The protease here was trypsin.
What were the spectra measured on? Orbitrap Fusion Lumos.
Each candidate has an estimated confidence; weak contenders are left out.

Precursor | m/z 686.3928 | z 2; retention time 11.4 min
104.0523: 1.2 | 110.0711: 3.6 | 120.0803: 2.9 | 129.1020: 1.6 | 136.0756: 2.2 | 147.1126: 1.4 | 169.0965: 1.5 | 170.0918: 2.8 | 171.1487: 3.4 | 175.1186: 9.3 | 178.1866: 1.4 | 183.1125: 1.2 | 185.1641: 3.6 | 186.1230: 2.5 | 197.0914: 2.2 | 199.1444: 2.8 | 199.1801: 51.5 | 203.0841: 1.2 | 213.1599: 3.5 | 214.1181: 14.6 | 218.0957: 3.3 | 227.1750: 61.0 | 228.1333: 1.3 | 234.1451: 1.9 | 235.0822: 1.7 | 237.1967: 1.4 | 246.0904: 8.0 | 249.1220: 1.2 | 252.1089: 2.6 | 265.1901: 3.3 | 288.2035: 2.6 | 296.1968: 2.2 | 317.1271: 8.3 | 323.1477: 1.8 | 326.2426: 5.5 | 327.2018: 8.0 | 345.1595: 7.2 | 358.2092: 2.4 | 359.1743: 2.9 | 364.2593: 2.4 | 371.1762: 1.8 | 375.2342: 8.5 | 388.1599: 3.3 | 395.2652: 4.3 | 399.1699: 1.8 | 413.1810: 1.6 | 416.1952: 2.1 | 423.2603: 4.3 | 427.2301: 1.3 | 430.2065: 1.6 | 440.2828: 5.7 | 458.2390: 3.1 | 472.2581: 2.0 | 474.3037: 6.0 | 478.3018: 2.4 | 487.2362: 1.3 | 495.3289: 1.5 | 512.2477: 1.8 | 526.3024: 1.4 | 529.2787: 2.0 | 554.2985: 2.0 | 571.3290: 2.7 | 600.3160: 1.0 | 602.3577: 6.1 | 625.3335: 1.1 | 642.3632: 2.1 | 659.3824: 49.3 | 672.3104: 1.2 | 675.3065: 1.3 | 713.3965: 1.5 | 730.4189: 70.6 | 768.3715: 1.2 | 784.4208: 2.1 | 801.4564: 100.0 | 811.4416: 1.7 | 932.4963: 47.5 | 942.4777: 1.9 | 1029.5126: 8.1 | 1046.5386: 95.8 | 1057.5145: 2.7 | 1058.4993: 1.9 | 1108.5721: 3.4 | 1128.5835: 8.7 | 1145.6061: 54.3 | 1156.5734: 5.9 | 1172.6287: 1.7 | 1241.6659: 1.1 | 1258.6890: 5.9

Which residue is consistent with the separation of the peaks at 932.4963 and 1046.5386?
It works out to 114.0423, which fits asparagine (N) (residue mass 114.0429).

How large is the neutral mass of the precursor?
Neutral mass: 1370.771 Da; formula: (m/z − 1.00728) × 2.

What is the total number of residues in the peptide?
It has 13 residues.

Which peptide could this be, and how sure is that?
{"ILVNMAAGQVSIR": 0.99}

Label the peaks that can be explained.
104.0523 immonium M; 175.1186 y1+; 185.1641 int LV-CO; 186.1230 int VN-CO; 199.1801 a2+; 203.0841 int MA; 213.1599 int LV; 214.1181 int VN; 218.0957 int NM-CO; 227.1750 b2+; 228.1333 int QV; 246.0904 int NM; 288.2035 y2+; 317.1271 int NMA; 326.2426 b3+; 327.2018 int LVN; 345.1595 int VNM; 358.2092 y3-NH3+; 375.2342 y3+; 416.1952 int VNMA; 423.2603 b4-NH3+; 440.2828 b4+; 458.2390 y9-NH3++; 474.3037 y4+; 554.2985 b5-NH3+; 571.3290 b5+; 602.3577 y5+; 625.3335 b6-NH3+; 642.3632 b6+; 659.3824 y6+; 713.3965 b7+; 730.4189 y7+; 801.4564 y8+; 932.4963 y9+; 1029.5126 y10-NH3+; 1046.5386 y10+; 1128.5835 y11-NH3+; 1145.6061 y11+; 1241.6659 y12-NH3+; 1258.6890 y12+

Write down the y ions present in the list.
y1, y2, y3, y4, y5, y6, y7, y8, y9, y10, y11 and y12.